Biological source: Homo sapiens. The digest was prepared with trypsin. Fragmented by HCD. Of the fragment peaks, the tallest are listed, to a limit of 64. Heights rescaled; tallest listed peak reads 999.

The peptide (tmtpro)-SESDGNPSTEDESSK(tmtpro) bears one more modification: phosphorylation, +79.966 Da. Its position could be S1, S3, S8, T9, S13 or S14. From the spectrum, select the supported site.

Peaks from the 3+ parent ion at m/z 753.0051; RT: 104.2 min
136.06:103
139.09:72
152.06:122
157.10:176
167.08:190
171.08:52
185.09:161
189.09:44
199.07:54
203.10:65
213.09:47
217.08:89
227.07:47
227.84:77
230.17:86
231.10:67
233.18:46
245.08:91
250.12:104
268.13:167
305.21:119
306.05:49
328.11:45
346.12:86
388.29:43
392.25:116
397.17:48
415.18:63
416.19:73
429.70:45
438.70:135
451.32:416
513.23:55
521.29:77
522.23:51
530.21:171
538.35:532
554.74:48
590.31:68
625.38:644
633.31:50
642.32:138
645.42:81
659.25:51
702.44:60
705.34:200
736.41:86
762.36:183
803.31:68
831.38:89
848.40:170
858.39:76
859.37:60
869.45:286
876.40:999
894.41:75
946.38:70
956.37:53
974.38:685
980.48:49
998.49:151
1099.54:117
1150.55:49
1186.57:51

b1 at 392.25 and b2 at 521.29 can be matched with the modification on S3, but not with it on S1. Supporting ion data: y9²⁺ at 642.32, b4 at 803.31 and b6 at 974.38. Fit: S3, not S8. With the modification on S3 there is a fit to y9²⁺ at 642.32, b6 at 974.38 and y7 at 1099.54; with it on T9 there is not. The modification resides on S3; written in full, (tmtpro)-SES(ph)DGNPSTEDESSK(tmtpro).

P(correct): 0.99
Labelled peaks:
b6-H3PO4 876.40
b6 974.38
y3 625.38
y2 538.35
y1 451.32
y5 869.45
b4-H3PO4 705.34
int(PS-H2O) 167.08
b5-H3PO4 762.36
int(PS-CO) 157.10
int(PSTED) 530.21
int(PS) 185.09
y6 998.49
y9²⁺ 642.32
whole tag 305.21
y7 1099.54
b1 392.25
int(ED) 245.08
int(ES) 217.08
int(TED) 346.12
y4-H2O 736.41
b2 521.29
a6 946.38
b3-H3PO4 590.31
b4 803.31
int(TE) 231.10
int(TE-CO) 203.10
int(PSTE) 415.18
int(ES-H2O) 199.07
b6-H2O 956.37
int(ST-H2O) 171.08
int(PSTEDE) 659.25
y8 1186.57
y9-H2O²⁺ 633.31
y6-H2O 980.48
int(TE-H2O) 213.09
int(ED-H2O) 227.07
int(TED-H2O) 328.11
int(ST) 189.09